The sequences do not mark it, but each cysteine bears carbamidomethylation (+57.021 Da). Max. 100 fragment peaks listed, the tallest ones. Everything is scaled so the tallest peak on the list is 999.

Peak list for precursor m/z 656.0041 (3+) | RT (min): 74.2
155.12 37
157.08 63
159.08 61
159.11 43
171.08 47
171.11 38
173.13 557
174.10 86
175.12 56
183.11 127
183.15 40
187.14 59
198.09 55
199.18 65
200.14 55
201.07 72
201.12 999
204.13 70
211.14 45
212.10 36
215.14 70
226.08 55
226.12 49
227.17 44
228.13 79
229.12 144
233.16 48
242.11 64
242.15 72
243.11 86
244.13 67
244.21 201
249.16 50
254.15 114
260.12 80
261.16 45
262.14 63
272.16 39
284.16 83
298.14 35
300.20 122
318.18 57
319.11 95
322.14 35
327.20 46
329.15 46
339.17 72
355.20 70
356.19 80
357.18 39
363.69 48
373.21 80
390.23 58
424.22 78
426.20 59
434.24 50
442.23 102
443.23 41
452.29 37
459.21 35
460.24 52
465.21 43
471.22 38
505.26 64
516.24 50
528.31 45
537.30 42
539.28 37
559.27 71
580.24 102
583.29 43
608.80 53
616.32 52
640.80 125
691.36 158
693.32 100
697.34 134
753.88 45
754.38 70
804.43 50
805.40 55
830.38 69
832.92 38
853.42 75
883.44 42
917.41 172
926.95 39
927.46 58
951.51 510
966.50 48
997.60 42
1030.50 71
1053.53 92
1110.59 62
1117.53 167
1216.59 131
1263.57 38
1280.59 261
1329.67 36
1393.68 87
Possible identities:
  ISTGTLIYSLSHIDM(+15.99)NGK - confident, 99%
Modified residues: oxidation on M15
Elemental formula: C85H140N22O29S
Calculated mass: 1964.9877 Da
Precursor mass error: +1.4 ppm
Species: Entamoeba histolytica
Order taken from the database: G4-T5, G17-K18
Peak identities:
204.13	y2
318.18	y3
465.21	y4
580.24	y5
693.32	y6
830.38	y7
917.41	y8
459.21	y8^2+
1030.50	y9
1117.53	y10
559.27	y10^2+
1280.59	y11
640.80	y11^2+
1393.68	y12
697.34	y12^2+
753.88	y13^2+
832.92	y15^2+
883.44	y16^2+
926.95	y17^2+
201.12	b2
460.24	b5
516.24	y5-CH4SO
853.42	y8-CH4SO
966.50	y9-CH4SO
1053.53	y10-CH4SO
1216.59	y11-CH4SO
1263.57	y11-NH3
608.80	y11-CH4SO^2+
183.11	b2-H2O
284.16	b3-H2O
442.23	b5-H2O
173.13	a2
159.08	TG internal
187.14	TL-CO internal
199.18	LI-CO internal
215.14	TL internal
227.17	LI internal
229.12	ID internal
242.11	TGT-H2O internal
254.15	GTL-H2O internal
260.12	TGT internal
272.16	GTL internal
373.21	TGTL internal
754.38	y13^2+ M+1
927.46	y17^2+ M+1

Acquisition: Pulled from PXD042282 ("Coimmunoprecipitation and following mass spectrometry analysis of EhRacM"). Organism: Entamoeba histolytica HM-1:IMSS. The study asks which proteins bind the Rho small GTPase EhRacM, a negative regulator of macropinocytosis in Entamoeba histolytica. HA-tagged EhRacM and an empty HA vector (mock) were expressed in trophozoites, crosslinked, and immunoprecipitated with anti-HA. Three independent co-IP pairs were analysed by shotgun proteomics. Recorded for this sample: strain: HM-1:IMSS; material: trophozoites; genotype: HA-EhRacM overexpression; treatment: DSP crosslinking; medium: BIS medium; extract: anti-HA co-immunoprecipitation eluate. Proteins were digested with trypsin. The instrument was Orbitrap Fusion Lumos.